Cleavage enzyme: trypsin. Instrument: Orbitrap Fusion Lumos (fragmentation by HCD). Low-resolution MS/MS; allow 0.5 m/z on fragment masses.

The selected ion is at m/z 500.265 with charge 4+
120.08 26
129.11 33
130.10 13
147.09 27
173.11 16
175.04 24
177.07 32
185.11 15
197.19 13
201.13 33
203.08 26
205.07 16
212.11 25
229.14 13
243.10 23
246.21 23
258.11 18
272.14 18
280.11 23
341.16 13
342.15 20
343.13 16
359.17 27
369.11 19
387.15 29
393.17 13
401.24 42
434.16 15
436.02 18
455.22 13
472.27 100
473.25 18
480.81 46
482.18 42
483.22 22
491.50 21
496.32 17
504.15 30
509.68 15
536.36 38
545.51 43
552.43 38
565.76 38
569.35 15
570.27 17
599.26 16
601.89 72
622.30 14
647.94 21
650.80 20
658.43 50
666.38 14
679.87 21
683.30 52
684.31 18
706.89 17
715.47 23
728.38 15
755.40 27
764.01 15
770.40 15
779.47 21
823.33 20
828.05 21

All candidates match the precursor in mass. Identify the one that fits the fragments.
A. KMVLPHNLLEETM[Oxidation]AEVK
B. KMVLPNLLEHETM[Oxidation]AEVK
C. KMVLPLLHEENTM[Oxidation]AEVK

B, that is, KMVLPNLLEHETM[Oxidation]AEVK.

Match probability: 99%
Labelled peaks: y1 147.09 | y2 246.21 | y7 823.33 | y8^2 480.81 | y9^2 545.51 | y10^2 601.89 | y11^2 658.43 | y12^2 715.47 | y13^2 764.01 | b3 359.17 | b4 472.27 | b5 569.35 | b6 683.30 | y1-18 129.11 | y2-17 229.14 | b2-17 243.10 | b3-18 341.16 | b6-17 666.38 | b7-17 779.47 | b3-17 or b6^2 342.15 | b8^2 or b4-17 455.22 | b4 13C 473.25 | b6 13C 684.31